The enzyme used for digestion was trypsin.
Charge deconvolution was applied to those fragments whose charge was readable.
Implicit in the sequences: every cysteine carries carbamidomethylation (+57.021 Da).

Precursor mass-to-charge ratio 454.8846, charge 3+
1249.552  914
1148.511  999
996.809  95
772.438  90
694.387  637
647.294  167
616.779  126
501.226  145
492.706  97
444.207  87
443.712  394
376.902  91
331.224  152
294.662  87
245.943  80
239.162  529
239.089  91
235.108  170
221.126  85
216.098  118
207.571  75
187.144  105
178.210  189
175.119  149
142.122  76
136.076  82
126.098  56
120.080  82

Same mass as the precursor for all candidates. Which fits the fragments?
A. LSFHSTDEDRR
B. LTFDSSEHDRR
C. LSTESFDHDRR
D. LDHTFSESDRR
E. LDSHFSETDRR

LTFDSSEHDRR, candidate B.

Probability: 0.99
Annotation:
y9 1148.51
y10 1249.55
y7++ 443.71
y2 331.22
y1 175.12
y8++ 501.23
y10-NH3++ 616.78
a2 187.14
y8-NH3++ 492.71
F immonium 120.08